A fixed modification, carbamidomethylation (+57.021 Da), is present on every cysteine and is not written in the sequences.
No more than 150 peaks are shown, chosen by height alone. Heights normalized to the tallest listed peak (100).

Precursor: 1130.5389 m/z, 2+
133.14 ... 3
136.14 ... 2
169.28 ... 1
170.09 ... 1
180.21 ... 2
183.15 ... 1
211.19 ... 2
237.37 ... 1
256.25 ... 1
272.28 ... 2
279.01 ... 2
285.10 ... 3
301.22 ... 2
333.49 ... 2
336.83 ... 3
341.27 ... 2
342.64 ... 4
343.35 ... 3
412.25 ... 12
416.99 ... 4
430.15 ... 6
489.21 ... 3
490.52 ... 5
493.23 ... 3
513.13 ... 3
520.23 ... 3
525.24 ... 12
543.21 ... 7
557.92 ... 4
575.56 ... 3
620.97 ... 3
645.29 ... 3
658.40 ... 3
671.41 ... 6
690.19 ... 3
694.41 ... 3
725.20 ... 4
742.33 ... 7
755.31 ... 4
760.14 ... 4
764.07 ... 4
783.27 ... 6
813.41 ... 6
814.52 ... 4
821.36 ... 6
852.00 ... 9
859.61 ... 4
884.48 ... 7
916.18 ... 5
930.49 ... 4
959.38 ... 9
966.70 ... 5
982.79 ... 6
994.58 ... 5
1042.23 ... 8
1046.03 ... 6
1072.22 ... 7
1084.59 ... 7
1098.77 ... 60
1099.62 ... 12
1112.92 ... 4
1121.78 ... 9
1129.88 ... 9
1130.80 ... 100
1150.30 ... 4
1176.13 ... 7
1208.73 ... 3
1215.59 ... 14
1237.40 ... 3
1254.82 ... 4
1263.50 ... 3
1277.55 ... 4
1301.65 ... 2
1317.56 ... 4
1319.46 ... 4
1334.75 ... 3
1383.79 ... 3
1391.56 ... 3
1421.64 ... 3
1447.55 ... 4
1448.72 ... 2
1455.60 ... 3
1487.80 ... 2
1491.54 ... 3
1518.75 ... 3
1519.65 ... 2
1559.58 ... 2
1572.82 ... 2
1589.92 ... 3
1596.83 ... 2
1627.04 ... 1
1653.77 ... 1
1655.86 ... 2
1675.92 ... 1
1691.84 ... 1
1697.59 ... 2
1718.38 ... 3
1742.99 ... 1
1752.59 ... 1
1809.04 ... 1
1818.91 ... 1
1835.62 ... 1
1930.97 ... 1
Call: (-17.03)-QCASLQAAIADAEQRGEM(+15.99)ALK
Chance of being right: 0.99
Runners-up: none
Modified residues: cyclisation to pyroglutamate on the N-terminus and oxidation on M18
Molecular formula: C92H154N28O34S2
Calculated monoisotopic mass: 2259.0624 Da
Precursor mass error: +0.4 ppm
Matched intensity: 21%
Bond coverage: 9 of 20
Residues whose order the peaks leave open: Q1-A3, A10-R15, E17-K21
Peaks accounted for:
1334.75: y12
1518.75: y14 +AI
1589.92: y15 +A
859.61: y16(2+) +Q
916.18: y17(2+) +L
959.38: y18(2+) +S
430.15: b4
543.21: b5 +L
671.41: b6 +Q
742.33: b7 +A
813.41: b8 +A
1596.83: b15
1653.77: b16 +G
930.49: y8-H2O
1317.56: y12-NH3
1572.82: y15-NH3
412.25: b4-H2O
525.24: b5-H2O
1084.59: a11
1121.78: parent-H2O(2+)
814.52: b8+i
1519.65: y14+i

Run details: Derived from Danio rerio. The protease used was trypsin. MS2 spectra: HCD, acquired on LTQ Orbitrap. The fragment scans are low resolution (about ±0.5 m/z).